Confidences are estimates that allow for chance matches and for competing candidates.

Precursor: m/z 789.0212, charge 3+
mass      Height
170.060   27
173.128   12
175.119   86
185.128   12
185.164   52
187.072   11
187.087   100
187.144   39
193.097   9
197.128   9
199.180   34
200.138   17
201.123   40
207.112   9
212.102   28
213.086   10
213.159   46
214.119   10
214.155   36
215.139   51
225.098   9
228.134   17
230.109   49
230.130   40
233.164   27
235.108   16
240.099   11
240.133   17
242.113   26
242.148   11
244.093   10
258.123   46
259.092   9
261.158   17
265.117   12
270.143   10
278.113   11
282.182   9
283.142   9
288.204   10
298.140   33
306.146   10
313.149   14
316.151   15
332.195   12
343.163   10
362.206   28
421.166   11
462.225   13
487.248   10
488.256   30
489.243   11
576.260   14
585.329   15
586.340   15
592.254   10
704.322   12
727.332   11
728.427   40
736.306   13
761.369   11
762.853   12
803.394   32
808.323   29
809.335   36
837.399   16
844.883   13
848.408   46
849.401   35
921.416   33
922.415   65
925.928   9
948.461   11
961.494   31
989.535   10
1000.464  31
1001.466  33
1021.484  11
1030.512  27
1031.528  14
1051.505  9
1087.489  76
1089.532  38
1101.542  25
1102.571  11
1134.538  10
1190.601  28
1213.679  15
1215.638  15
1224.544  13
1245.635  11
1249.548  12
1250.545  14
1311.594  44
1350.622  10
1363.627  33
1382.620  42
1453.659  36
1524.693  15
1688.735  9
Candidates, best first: {"AWQEYYAAASHSYYWNAQR": "confident"}
Precursor error: +2.9 ppm | Matched intensity: 24% | Cleavages seen: 11 of 18 | Protein: Probable ATP-dependent RNA helicase DDX20 (DDX20, Q9UHI6) | Location: 783-801 | Residues the ladder does not order: A1-W2, Q3-Y6, Y14-W15, N16-Q18
Interpreted peaks: {"y1": 175.119, "y8": 1087.489, "b2": 258.123, "y10": 1311.594, "y11": 1382.620, "a2": 230.130, "y12": 1453.659, "y7 iso1": 1001.466, "y7": 1000.464, "y4": 488.256, "y6": 837.399, "y13": 1524.693, "y9": 1224.544, "y13(2+)": 762.853, "y12(2+)": 727.332, "YAA internal": 306.146, "AAA internal": 214.119}
Likely co-fragmented peptide: DTVATQLSEAVDATR, 2+, precursor 788.89. Ions: b3 316.151, y8 848.408, y9 961.494, y11 1190.601

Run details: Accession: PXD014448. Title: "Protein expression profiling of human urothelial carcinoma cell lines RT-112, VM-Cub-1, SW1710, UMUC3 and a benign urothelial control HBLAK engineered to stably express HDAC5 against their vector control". Sample: Homo sapiens. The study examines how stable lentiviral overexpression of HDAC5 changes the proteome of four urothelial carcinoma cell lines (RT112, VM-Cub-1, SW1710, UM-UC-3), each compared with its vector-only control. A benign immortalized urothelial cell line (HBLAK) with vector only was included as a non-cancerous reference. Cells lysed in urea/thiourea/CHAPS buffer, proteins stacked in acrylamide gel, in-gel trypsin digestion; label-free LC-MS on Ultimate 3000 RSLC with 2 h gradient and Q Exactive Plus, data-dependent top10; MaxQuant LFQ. The sample: strain: VM-CUB-1; material: cultured cells; genotype: HDAC5 overexpression (lentiviral); health: urothelial carcinoma; medium: DMEM GlutaMAX with 10% fetal calf serum. The proteins were cleaved with trypsin. Fragmentation by HCD.